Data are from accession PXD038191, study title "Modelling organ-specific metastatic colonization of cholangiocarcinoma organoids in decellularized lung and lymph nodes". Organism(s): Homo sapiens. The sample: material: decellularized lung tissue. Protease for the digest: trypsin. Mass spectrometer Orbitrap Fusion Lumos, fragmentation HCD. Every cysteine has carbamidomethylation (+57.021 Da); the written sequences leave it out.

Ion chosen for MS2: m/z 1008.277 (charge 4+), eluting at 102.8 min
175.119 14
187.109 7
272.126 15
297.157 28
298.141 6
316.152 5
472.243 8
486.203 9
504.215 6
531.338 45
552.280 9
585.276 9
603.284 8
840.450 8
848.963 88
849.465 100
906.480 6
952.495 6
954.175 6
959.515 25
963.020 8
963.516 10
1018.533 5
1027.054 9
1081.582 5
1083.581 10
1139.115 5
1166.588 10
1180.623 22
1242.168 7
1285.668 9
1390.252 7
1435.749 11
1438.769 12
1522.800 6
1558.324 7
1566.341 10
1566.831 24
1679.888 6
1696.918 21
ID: GVN[Deamidated]VTMPAQPGTPPLSSTQLQIDPSLHEFQLVDLSRR - probable
Modifications: deamidation on N3
Chemical formula: C176H285N49O57S
Backbone bonds with an ion: 13 of 36
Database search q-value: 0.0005
Observed mass: 4029.079 Da
What each peak is:
* 175.12 = y1
* 272.13 = b3
* 297.16 = internal PAQ
* 298.14 = internal N[Deamidated]VT-18
* 316.15 = internal N[Deamidated]VT
* 472.24 = b5
* 531.34 = y4
* 552.28 = internal PAQPGT
* 585.28 = b6-18
* 603.28 = b6
* 840.45 = y14-17(2+)
* 848.96 = y14(2+)
* 849.47 = y14(2+)+i
* 906.48 = y15(2+)
* 959.52 = y25(3+)
* 963.02 = y16(2+)
* 963.52 = y16(2+)+i
* 1018.53 = y17-17(2+)
* 1027.05 = y17(2+)
* 1083.58 = y18(2+)
* 1139.12 = y19-17(2+)
* 1390.25 = y24(2+)
* 1438.77 = y25(2+)
* 1566.34 = y28(2+)
* 1566.83 = y28(2+)+i
* 1679.89 = y14-17
* 1696.92 = y14